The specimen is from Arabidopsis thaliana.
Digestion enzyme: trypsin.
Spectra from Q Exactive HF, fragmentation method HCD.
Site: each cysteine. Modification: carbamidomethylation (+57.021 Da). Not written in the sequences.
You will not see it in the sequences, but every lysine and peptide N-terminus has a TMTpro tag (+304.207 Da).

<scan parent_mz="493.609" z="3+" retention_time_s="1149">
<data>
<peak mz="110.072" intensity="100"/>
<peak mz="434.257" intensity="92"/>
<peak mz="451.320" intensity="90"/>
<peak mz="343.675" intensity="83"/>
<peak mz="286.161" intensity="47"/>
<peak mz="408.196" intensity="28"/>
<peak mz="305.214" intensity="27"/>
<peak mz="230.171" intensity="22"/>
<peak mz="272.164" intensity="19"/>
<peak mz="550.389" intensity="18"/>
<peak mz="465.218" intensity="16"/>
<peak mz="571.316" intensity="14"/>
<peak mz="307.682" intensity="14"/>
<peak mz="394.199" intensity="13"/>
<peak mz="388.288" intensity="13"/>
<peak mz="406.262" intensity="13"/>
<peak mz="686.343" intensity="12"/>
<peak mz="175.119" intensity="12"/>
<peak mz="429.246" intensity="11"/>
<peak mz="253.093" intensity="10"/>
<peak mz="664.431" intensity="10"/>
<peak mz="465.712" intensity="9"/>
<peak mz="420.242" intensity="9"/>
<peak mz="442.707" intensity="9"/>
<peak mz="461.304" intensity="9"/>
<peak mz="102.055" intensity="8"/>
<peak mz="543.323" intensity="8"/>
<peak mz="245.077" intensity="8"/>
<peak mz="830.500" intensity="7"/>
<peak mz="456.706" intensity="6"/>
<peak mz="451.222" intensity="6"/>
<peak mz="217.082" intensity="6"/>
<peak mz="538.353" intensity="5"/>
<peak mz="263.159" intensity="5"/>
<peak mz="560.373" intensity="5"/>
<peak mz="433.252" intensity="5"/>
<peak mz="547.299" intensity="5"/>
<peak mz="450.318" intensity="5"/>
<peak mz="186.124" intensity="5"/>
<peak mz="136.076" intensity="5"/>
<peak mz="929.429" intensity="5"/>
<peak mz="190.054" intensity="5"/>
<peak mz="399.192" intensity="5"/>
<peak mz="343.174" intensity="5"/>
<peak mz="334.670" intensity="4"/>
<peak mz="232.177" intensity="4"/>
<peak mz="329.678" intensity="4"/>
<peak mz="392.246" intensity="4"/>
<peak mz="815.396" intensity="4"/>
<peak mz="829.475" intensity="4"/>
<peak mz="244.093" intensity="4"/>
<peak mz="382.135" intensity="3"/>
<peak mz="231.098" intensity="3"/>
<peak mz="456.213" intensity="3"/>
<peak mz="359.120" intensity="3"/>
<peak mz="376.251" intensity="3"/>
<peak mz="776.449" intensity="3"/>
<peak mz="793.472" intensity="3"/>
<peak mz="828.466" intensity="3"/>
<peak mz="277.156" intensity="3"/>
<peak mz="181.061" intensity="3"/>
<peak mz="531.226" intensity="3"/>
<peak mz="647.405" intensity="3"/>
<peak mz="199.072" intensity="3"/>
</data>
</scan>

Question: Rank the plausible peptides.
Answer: EHDENVK
Probability: 99%

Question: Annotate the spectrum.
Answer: 102.055 immonium E, 110.072 immonium H, 217.082 internal DE-CO, 244.093 internal EN, 245.077 internal DE, 253.093 internal HD, 277.156 b2-H2O^2+, 286.161 b2^2+, 305.214 intact tag, 334.670 b3-H2O^2+, 343.675 b3^2+, 359.120 internal DEN, 382.135 internal HDE, 399.192 b4-H2O^2+, 406.262 a1, 408.196 b4^2+, 434.257 b1, 451.320 y1, 456.213 b5-H2O^2+, 456.706 b5-NH3^2+, 465.218 b5^2+, 543.323 a2, 550.389 y2, 571.316 b2, 647.405 y3-NH3, 664.431 y3, 686.343 b3, 776.449 y4-NH3, 793.472 y4, 929.429 b5

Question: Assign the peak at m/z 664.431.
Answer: m/z 664.431 is y3: the last 3 residues (NVK), charge 1+.